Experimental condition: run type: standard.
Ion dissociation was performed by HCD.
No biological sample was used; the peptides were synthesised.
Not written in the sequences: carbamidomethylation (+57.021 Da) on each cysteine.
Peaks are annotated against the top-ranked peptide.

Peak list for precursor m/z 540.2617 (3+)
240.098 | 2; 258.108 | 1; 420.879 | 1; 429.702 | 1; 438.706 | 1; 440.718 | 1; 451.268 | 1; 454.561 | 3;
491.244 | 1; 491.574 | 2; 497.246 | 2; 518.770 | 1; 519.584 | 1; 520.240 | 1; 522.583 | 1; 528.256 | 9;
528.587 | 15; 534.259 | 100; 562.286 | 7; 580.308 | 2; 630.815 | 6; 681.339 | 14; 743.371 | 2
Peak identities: {"y3": 451.268, "y4": 580.308, "y5": 743.371, "y6 2+": 440.718, "y7 2+": 518.770, "y8 2+": 562.286, "y9 2+": 630.815, "y9 3+": 420.879, "y10 2+": 681.339, "y10 3+": 454.561, "y11 3+": 497.246, "b2": 258.108, "b7 2+": 438.706, "b8 2+": 520.240, "b2-H2O": 240.098, "b7-H2O 2+": 429.702, "precursor-H2O 3+": 534.259}
Peptide candidates:
- EQTHSRHYELYR, near certain
PTMs: none
Calculated mass: 1617.7648 Da
Error: -0.9 ppm
Bonds covered: 9 of 11
Order not fixed by the main ion series: L10-R12